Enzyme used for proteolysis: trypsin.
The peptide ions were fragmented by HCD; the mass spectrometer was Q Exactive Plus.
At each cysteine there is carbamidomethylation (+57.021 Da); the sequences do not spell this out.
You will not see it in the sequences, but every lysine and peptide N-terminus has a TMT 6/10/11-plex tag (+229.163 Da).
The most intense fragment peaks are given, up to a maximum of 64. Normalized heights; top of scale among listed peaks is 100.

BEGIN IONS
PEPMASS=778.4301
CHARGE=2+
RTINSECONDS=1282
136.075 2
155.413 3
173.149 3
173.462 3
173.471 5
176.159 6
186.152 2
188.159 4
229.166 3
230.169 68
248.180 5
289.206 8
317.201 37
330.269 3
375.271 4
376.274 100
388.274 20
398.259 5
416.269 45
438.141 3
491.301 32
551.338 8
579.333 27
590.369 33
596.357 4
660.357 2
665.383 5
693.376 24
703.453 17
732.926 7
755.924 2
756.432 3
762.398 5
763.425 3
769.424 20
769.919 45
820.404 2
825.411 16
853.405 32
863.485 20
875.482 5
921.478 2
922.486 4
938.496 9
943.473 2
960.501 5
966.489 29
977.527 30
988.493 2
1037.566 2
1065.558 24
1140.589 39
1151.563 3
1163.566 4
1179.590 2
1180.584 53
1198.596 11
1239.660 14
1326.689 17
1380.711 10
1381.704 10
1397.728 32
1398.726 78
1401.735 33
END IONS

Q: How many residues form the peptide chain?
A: Residues: 9.

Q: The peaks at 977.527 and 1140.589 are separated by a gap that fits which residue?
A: The residue matching the gap of 163.062 is tyrosine (Y), residue mass 163.063.

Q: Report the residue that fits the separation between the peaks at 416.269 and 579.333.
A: The two peaks differ by 163.064; this matches tyrosine (Y), residue mass 163.063.

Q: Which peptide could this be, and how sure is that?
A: SVYNCIVDK
Probability correct: 99%

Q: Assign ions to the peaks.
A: 136.075 imm. Y, 230.169 tag ion, 289.206 a1, 317.201 b1, 376.274 y1, 388.274 a2, 398.259 b2-H2O, 416.269 b2, 438.141 internal YNC, 491.301 y2, 551.338 a3, 579.333 b3, 590.369 y3, 665.383 a4, 693.376 b4, 703.453 y4, 769.424 precursor-H2O 2+, 769.919 precursor-NH3 2+, 825.411 a5, 853.405 b5, 863.485 y5, 938.496 a6, 960.501 y6-NH3, 966.489 b6, 977.527 y6, 1037.566 a7, 1065.558 b7, 1140.589 y7, 1163.566 b8-NH3, 1180.584 b8, 1239.660 y8

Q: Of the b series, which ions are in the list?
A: b1, b2, b3, b4, b5, b6, b7 and b8.